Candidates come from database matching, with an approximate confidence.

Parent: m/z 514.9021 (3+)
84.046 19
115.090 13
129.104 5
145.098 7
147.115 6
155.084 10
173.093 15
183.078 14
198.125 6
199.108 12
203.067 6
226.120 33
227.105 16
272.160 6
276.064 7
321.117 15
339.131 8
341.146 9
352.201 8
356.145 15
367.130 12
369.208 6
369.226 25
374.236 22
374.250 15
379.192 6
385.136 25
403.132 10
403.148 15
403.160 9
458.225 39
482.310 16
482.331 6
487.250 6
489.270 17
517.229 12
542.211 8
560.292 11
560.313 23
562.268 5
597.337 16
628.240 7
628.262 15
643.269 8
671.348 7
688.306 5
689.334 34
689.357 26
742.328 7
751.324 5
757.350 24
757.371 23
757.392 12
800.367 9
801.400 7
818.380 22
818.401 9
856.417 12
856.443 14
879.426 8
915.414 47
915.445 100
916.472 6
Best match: EASDPQPEEADGGLK
Confidence: 99%
Monoisotopic mass: 1541.6845 Da | Precursor mass error: -0.0 ppm | Explained intensity: 44% | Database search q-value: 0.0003 | Protein match: F-actin-capping protein subunit alpha-1 (CAPZA1, P52907) | Species: Homo sapiens
Interpreted peaks:
84.046 19 immonium E-H2O
115.090 13 none
129.104 5 y1-H2O
145.098 7 none
147.115 6 y1
155.084 10 none
173.093 15 a2
183.078 14 b2-H2O
198.125 6 none
199.108 12 none
203.067 6 none
226.120 33 none
227.105 16 none
272.160 6 none
276.064 7 none
321.117 15 none
339.131 8 none
341.146 9 internal-DPQ
352.201 8 none
356.145 15 internal-PEE
367.130 12 none
369.208 6 none
369.226 25 none
374.236 22 y4
374.250 15 none
379.192 6 none
385.136 25 b4-H2O
403.132 10 none
403.148 15 b4
403.160 9 none
458.225 39 y9^2
482.310 16 none
482.331 6 none
487.250 6 none
489.270 17 y5
517.229 12 none
542.211 8 internal-PEEAD
560.292 11 none
560.313 23 y6
562.268 5 y11-NH3^2
597.337 16 none
628.240 7 none
628.262 15 b6
643.269 8 none
671.348 7 y7-H2O
688.306 5 none
689.334 34 none
689.357 26 y7
742.328 7 none
751.324 5 none
757.350 24 none
757.371 23 none
757.392 12 none
800.367 9 y8-H2O
801.400 7 none
818.380 22 y8
818.401 9 none
856.417 12 none
856.443 14 none
879.426 8 none
915.414 47 none
915.445 100 y9
916.472 6 none

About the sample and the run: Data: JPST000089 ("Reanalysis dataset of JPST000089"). Species sampled: Homo sapiens. Sample details: strain: TIG-120; material: dermal fibroblast cells. Digestion of the proteins employed trypsin. The instrument was TripleTOF 5600.